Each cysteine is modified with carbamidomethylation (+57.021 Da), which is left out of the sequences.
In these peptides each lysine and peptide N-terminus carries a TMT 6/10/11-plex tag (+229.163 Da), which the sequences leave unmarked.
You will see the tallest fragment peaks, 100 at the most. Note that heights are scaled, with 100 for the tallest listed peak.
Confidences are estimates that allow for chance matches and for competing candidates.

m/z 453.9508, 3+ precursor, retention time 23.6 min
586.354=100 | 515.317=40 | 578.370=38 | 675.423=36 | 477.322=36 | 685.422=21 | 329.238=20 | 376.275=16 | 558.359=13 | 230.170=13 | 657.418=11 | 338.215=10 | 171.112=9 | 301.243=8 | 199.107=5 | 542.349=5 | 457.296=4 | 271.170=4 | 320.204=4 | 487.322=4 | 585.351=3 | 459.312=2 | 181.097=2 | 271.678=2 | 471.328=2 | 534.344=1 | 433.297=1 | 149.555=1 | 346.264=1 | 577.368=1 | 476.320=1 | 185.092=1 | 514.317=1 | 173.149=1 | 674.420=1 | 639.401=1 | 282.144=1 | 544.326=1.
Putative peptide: VWAVPTTK
Chance of being right: 99%
Formula: C59[13C]8H108N12[15N]2O15
Bond coverage: 7 of 7
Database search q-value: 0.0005
Taxon: Chaetomium thermophilum
Peak identities:
ion	m/z
y1	376.275
y2	477.322
y3	578.370
y4	675.423
y4++	338.215
b1	329.238
b2	515.317
b3	586.354
b4	685.422
y2-H2O	459.312
y4-H2O	657.418
a1	301.243
a2	487.322
a3	558.359
internal AV	171.112
internal PT-H2O	181.097
internal PT	199.107
whole tag	230.170

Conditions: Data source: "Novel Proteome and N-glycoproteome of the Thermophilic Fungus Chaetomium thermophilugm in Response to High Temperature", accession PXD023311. The sample was taken from Thermochaetoides thermophila. Experimental condition: strain: CGMCC 3.17990; material: mycelium; medium: CCM medium; time: 3 days growth; temperature: 30, 50 and 55 °C mixed in one TMT set; fraction: 11. Enzyme: trypsin. Fragmentation by HCD; spectra measured on Q Exactive Plus.